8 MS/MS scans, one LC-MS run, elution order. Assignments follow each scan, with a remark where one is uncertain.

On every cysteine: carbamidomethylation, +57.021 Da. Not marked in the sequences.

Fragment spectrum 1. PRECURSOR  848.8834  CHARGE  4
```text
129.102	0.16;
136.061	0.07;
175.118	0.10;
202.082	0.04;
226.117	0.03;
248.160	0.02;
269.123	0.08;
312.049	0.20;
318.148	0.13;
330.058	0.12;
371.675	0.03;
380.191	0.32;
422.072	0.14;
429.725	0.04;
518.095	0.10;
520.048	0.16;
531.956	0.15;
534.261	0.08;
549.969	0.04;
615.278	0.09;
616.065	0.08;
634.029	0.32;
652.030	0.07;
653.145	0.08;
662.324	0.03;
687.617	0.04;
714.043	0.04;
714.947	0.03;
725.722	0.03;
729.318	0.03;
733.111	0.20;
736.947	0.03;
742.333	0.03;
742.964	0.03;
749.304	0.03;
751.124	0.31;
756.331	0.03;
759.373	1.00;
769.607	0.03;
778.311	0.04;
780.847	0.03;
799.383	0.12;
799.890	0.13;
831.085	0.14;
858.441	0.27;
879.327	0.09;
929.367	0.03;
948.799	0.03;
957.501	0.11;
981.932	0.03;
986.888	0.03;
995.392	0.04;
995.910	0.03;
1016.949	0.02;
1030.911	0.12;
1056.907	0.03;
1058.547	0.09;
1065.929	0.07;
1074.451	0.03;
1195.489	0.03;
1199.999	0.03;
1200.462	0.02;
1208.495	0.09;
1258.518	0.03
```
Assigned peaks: y1 175.118, int. SN 202.082, int. PQ 226.117, int. GPN 269.123, y7-17(2+) 371.675, y7(2+) 380.191, y8(2+) 429.725, y5 534.261, b6-98 615.278, y6 662.324, b20(3+) 687.617, y7-17 742.333, y7 759.373, b23(3+) 778.311, b8-98 799.383, y8 858.441, b8-18 879.327, b18-18(2+) 929.367, y9 957.501, b20-98(2+) 981.932, b19-17(2+) 986.888, b19(2+) 995.392, b20(2+) 1030.911, y10 1058.547, b21-17(2+) 1065.929, b21(2+) 1074.451, b24-18(2+) 1208.495, b25-17(2+) 1258.518
Suggested sequence: SSSQRS(+79.97)PSPGPNHTSNSSNASNATVVPQNSSAR isolated at M+2 (prob. 40%) or S(+79.97)SSQRSPSPGPNHTSNSSNASNATVVPQNSSAR isolated at M+2 (prob. 15%) or SS(+79.97)SQRSPSPGPNHTSNSSNASNATVVPQNSSAR isolated at M+2 (prob. 10%) or SSS(+79.97)QRSPSPGPNHTSNSSNASNATVVPQNSSAR isolated at M+2 (prob. 10%)

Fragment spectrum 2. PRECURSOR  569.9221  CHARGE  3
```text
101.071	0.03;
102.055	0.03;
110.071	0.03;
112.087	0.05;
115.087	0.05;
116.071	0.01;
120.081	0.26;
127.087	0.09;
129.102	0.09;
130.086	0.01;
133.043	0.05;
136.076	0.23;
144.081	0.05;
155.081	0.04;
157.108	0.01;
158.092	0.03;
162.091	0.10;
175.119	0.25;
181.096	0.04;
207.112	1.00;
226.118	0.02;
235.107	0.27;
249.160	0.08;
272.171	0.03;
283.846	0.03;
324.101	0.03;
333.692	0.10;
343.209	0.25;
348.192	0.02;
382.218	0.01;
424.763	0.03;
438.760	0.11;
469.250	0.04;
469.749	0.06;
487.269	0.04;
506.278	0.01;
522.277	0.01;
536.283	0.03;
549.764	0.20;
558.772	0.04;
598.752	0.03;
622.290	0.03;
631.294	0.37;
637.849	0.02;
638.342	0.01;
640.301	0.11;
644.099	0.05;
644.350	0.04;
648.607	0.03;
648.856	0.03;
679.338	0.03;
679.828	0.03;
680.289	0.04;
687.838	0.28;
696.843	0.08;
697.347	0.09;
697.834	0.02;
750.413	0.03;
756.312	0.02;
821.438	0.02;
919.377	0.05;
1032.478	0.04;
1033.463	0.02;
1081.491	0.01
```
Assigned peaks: imm. Q 101.071, imm. R-17 112.087, imm. F 120.081, imm. C(cam) 133.043, imm. Y 136.076, y1-18 157.108, y1-17 158.092, y1 175.119, a2 207.112, b2 235.107, int. YC 324.101, y3 343.209, b3 348.192, y5-98 469.250, y9-98(2+) 469.749, y10-98(2+) 549.764, y10(2+) 598.752, y11-98(2+) 631.294, y11(2+) 680.289, y12-98(2+) 687.838
Suggested sequence: SFLYCNQARGS(+79.97)PAR isolated at M+1 (prob. 75%)

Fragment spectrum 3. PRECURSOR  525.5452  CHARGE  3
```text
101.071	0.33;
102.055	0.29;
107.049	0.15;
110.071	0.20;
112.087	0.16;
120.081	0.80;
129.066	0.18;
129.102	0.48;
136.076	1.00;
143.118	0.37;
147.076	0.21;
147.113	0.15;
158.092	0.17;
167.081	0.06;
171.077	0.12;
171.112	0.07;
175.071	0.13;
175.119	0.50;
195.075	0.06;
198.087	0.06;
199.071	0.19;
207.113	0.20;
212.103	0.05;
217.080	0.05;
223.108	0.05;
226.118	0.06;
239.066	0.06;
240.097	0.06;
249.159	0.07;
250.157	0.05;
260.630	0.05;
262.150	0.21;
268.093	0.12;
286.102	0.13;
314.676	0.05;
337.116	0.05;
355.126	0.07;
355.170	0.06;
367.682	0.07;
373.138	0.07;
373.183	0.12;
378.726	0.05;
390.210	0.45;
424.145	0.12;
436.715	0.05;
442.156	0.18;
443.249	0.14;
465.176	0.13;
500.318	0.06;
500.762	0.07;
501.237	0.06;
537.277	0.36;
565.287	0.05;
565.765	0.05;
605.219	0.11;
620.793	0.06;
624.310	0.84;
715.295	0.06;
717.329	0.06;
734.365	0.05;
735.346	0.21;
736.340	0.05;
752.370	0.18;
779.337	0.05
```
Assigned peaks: imm. Q 101.071, imm. E 102.055, imm. R-17 112.087, imm. F 120.081, imm. Y 136.076, a2 147.076, y1-17 158.092, b2 175.071, y1 175.119, int. SE-18 199.071, int. SE 217.080, y4-17(2+) 260.630, y2 262.150, y6-18(2+) 367.682, b4-18 373.138, y3-17 373.183, y3 390.210, y4 537.277, y5 624.310, y6-18 734.365, y6-17 735.346, y6 752.370
Suggested sequence: SSSES(+79.97)YTQSFQSR isolated at M+1 (prob. 45%) or SSS(+79.97)ESYTQSFQSR isolated at M+1 (prob. 30%) or SSSESY(+79.97)TQSFQSR isolated at M+1 (prob. 15%) or SSSESYT(+79.97)QSFQSR isolated at M+1 (prob. 5%)
Protein's organism: Homo sapiens

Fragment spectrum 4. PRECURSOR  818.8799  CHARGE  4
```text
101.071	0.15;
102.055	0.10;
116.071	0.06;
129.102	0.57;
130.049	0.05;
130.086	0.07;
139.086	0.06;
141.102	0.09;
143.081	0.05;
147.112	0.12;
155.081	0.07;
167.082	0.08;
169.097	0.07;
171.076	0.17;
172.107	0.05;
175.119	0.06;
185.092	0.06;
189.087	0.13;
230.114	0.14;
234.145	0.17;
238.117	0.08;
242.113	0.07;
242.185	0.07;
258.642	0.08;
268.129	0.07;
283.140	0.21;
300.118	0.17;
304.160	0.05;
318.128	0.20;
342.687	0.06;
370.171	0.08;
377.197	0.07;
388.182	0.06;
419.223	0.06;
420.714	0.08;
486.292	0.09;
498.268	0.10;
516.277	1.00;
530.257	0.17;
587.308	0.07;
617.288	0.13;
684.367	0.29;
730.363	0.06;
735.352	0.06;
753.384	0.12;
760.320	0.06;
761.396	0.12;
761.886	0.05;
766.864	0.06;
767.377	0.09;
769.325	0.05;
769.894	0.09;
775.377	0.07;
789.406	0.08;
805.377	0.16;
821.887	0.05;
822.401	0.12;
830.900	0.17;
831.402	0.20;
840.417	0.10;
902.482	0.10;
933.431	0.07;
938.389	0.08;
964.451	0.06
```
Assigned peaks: imm. Q 101.071, imm. E 102.055, y1-18 129.102, y1-17 130.086, int. PA-28 141.102, y1 147.112, int. PG 155.081, int. PS-18 167.082, int. PA 169.097, b2-18 171.076, int. PS 185.092, b2 189.087, int. TQ 230.114, y2 234.145, int. LK 242.185, y5(2+) 258.642, int. PGQ 283.140, b3-18 300.118, b3 318.128, y7(2+) 342.687, int. PGQS 370.171, y8-98(2+) 377.197, int. SATQ 388.182, y4 419.223, y9-98(2+) 420.714, y5-18 498.268, y5 516.277, y6 587.308, y7 684.367, y8-98 753.384, b13(2+) 766.864, b7 789.406, b14-18(2+) 821.887, b14(2+) 830.900, b14(2+)+i 831.402, y9-98 840.417, b8 902.482, y9 938.389, b17-18(2+) 964.451
Suggested sequence: STELKTEIKEEEDQPSTSATQSS(+79.97)PAPGQSK isolated at M+2 (prob. 85%)
Elemental formula: C131H217N36O59P | Theoretical neutral mass: 3269.4824 Da | Matched intensity: 74% | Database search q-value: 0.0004 | Protein's organism: Homo sapiens

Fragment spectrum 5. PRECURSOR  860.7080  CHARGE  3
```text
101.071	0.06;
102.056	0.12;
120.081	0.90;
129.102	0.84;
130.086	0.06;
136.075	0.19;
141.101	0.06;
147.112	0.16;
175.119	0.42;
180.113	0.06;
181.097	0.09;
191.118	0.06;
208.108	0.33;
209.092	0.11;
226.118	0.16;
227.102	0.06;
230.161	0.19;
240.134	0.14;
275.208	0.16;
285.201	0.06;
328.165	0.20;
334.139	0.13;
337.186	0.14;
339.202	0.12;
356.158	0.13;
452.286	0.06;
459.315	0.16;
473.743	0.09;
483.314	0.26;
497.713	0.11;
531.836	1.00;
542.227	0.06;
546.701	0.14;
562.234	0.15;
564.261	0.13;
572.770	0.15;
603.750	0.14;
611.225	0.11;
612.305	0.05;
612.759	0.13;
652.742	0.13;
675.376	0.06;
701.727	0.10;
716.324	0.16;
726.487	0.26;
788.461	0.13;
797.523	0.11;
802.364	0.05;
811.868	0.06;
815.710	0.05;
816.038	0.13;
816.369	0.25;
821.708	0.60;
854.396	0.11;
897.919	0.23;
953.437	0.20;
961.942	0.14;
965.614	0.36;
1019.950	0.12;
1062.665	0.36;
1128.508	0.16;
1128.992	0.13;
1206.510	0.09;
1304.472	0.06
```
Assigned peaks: a1 101.071, imm. E 102.056, imm. F 120.081, imm. Y 136.075, y1 175.119, b2-18 208.108, b2-17 209.092, b2 226.118, y3(2+) 230.161, int. FAD 334.139, b3-17 356.158, y3 459.315, y7(2+) 473.743, b5-17 542.227, y9-98(2+) 572.770, y9-18(2+) 612.759, y12-98(2+) 716.324, y14-98(2+) 854.396, y15-98(2+) 897.919, y16-98(2+) 961.942, y19-98(2+) 1128.508
Suggested sequence: QPFADQSLYTADS(+79.97)ENEEDKRR isolated at M+1 (prob. 85%)
Elemental formula: C104H160N31O44P | Theoretical neutral mass: 2578.0973 Da | Matched intensity: 35% | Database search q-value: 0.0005 | Protein's organism: Homo sapiens

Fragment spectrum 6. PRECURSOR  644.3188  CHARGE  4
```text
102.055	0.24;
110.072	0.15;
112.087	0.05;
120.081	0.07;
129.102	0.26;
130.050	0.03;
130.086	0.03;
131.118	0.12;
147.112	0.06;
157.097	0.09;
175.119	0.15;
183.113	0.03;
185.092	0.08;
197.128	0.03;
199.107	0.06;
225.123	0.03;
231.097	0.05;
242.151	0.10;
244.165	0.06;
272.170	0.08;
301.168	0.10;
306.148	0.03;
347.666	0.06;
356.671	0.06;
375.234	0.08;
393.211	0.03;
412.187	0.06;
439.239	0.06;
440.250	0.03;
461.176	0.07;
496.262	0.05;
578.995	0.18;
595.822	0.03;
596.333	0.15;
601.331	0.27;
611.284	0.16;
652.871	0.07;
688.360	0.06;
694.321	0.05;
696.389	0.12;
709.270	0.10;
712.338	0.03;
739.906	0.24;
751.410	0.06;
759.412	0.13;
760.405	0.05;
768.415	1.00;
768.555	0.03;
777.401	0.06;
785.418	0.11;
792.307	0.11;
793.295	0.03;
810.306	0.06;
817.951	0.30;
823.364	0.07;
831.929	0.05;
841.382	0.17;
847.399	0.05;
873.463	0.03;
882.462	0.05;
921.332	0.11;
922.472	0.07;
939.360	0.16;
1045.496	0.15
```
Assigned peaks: imm. E 102.055, imm. H 110.072, imm. R-17 112.087, b2-17(2+) 120.081, int. VG-28 129.102, int. VG 157.097, y1 175.119, int. PS 185.092, int. TE 231.097, y5(2+) 301.168, b6-98(2+) 306.148, b7-98(2+) 356.671, y3 375.234, y7(2+) 393.211, b4-98 439.239, b8-18(2+) 461.176, b5-98 496.262, y10(2+) 596.333, y5 601.331, b6-98 611.284, y11(2+) 652.871, y6 688.360, y12(2+) 696.389, b6 709.270, b7-98 712.338, y13(2+) 739.906, y14-18(2+) 759.412, y14(2+) 768.415, b15-98(2+) 777.401, y7 785.418, b7-18 792.307, b7 810.306, y15(2+) 817.951, b8-98 841.382, y16-18(2+) 873.463, y8 922.472, b8 939.360
Suggested sequence: RVNS(+79.97)GDTEVGSSLLRHPSPELSR isolated at M+1 (prob. 99%)
Elemental formula: C103H174N35O40P | Theoretical neutral mass: 2572.2395 Da | Matched intensity: 75% | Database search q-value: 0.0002 | Protein's organism: Homo sapiens

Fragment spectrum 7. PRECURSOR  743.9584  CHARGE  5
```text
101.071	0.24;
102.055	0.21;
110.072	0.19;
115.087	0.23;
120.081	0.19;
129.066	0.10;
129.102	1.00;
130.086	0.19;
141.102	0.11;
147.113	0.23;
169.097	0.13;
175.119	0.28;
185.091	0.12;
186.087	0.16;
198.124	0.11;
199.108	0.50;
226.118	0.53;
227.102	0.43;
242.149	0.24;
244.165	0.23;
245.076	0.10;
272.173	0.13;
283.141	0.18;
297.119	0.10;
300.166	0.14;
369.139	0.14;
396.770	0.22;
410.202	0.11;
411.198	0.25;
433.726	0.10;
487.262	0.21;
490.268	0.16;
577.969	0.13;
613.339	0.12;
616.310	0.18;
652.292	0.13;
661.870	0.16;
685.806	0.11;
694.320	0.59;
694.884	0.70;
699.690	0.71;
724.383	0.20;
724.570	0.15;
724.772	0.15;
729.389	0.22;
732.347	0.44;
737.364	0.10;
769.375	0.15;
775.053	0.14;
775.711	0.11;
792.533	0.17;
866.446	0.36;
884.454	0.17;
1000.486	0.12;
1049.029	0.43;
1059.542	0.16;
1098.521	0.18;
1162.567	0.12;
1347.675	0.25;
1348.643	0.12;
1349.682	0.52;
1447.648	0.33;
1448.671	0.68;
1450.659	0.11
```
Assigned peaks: imm. Q 101.071, imm. E 102.055, imm. H 110.072, y1 175.119, int. GAG 186.087, int. PGA 226.118, b2 242.149, int. PQG 283.141, b4-17 410.202, int. PQGQ 411.198, y7(2+) 433.726, y4 487.262, y8(2+) 490.268, y14(3+) 577.969, y5 616.310, y6 729.389, y19(3+) 732.347, y7 866.446, b9 884.454, y19-98(2+) 1049.029, y26-18(2+) 1450.659
Suggested sequence: LQQGAGLESPQGQPEPGAAS(+79.97)PQRQQDLHLESPQR isolated at M+1 (prob. 70%)

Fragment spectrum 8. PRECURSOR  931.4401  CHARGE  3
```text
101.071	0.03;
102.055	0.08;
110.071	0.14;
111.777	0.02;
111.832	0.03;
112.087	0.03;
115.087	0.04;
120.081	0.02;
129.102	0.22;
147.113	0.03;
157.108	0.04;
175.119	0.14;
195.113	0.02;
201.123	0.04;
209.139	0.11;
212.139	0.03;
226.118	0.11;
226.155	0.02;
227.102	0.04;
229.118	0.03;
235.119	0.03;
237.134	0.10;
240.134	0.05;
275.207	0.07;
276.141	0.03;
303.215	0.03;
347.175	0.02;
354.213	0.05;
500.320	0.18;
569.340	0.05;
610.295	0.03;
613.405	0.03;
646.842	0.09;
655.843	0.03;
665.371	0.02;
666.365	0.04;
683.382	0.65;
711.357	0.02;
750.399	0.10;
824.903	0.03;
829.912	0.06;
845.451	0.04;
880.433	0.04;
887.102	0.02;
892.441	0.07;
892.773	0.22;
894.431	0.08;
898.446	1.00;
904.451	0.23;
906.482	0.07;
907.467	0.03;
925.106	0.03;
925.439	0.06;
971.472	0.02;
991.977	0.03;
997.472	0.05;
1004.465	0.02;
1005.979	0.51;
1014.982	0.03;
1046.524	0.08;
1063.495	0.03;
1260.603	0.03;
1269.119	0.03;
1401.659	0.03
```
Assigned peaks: imm. Q 101.071, imm. E 102.055, imm. R-17 112.087, imm. F 120.081, y1-18 157.108, y1 175.119, int. PP 195.113, int. VE-28 201.123, b4-17(2+) 212.139, int. PE 227.102, int. VE 229.118, b5 569.340, y12-98(2+) 646.842, y6-18 665.371, y6 683.382, y13-98(2+) 711.357, b14(2+) 829.912, b7 845.451, b15(2+) 894.431, precursor-98(3+) 898.446, y9-98 906.482, precursor-18(3+) 925.106, precursor-18(3+)+i 925.439, b17(2+) 971.472, b18-98(2+) 1005.979, b9 1046.524, y23-98(2+) 1269.119, b12 1401.659
Suggested sequence: RALVEFESNPEETREPGS(+79.97)PPSVQR isolated at M+1 (prob. 90%)
Elemental formula: C115H184N35O44P | Theoretical neutral mass: 2790.2974 Da | Matched intensity: 59% | Protein's organism: Homo sapiens

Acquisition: organism=Homo sapiens. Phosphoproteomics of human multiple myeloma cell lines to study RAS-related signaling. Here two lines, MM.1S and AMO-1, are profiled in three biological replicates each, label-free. Experimental condition: health: multiple myeloma; strain: AMO-1; extract: phosphopeptide enrichment (Fe3+-IMAC). Digestion of the proteins employed trypsin. The measurements used Q Exactive Plus as the mass spectrometer and HCD for fragmentation.